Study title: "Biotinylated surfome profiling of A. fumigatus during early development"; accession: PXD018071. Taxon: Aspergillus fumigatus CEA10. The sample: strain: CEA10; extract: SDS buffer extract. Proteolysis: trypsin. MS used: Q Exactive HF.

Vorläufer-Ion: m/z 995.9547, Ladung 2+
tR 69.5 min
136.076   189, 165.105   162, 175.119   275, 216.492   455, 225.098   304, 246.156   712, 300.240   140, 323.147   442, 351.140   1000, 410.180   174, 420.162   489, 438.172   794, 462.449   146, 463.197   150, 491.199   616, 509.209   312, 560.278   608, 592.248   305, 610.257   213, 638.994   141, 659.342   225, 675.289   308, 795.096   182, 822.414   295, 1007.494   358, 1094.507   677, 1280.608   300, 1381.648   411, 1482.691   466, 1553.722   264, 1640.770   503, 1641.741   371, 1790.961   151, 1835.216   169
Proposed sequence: (+27.99)-NAHSATTWSGQYVGGAEAR
Chance of being right: 90%
Also possible: none
Formula: C84H123N27O30
Error: +1.0 ppm
Bond coverage: 12 of 18
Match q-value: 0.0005
Source protein: Streptavidin (P22629)
Neutral mass: 1989.895 Da
Order not shown by the fragments: N1-H3, G10-Q11, G14-E17
Identified fragments: imm Y (136.076); y(1) (175.119); internal-HS (225.098); y(2) (246.156); a(3) (323.147); b(3) (351.140); a(4) (410.180); b(4)-H2O (420.162); b(4) (438.172); b(5)-H2O (491.199); b(5) (509.209); y(6) (560.278); b(6)-H2O (592.248); b(6) (610.257); y(7) (659.342); y(8) (822.414); y(10) (1007.494); y(11) (1094.507); y(12) (1280.608); y(13) (1381.648); y(14) (1482.691); y(15) (1553.722); y(16) (1640.770)